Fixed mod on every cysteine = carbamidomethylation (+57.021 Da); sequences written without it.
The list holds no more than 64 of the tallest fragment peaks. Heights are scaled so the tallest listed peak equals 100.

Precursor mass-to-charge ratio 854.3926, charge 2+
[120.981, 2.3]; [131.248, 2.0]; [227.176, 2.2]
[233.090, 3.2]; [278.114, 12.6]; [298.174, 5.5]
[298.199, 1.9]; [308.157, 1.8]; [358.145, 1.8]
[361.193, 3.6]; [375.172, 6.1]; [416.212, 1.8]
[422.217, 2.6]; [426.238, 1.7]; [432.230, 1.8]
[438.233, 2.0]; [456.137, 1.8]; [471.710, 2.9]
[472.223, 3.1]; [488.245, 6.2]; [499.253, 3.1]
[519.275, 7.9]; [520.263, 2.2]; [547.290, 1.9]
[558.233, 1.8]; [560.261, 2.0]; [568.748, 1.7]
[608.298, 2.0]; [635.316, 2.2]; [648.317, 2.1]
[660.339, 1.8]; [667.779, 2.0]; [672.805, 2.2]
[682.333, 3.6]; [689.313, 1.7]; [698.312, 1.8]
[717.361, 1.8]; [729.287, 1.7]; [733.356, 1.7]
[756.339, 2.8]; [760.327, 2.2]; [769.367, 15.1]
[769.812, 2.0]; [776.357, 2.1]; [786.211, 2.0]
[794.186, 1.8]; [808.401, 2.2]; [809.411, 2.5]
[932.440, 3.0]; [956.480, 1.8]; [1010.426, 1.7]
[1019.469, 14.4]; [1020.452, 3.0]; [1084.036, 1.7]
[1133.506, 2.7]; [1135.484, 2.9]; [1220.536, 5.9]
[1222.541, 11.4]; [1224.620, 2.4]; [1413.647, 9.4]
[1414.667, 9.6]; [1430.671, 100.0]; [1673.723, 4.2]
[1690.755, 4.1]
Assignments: b2 at 278.11 | int(PIS) at 298.17 | b3-NH3 at 358.15 | y2 at 361.19 | b3 at 375.17 | y3 at 432.23 | b4 at 488.25 | int(PISNS) at 499.25 | y4 at 519.28 | y5 at 682.33 | b6 at 689.31 | y6 at 769.37 | b7 at 776.36 | y7 at 932.44 | y8 at 1019.47 | y9 at 1133.51 | y10 at 1220.54 | y12-NH3 at 1413.65 | y12 at 1430.67
Peptide candidates:
1. YNPISNSYSYSAWR, 99%
Modified residues: none | Molecular formula: C78H106N20O24 | Error: +1.0 ppm | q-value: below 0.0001 | Protein match: High-affinity gluconate transporter ght3 (ght3, Q92339) | Protein positions: 44-57 | Measured neutral mass: 1706.771 Da

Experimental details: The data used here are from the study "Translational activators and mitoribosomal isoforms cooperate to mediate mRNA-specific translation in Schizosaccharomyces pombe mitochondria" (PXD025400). Organism(s): Schizosaccharomyces pombe 927. Sample conditions: material: mitochondria; extract: anti-cMyc immunoprecipitate. Digest: trypsin. MS instrument: timsTOF Pro.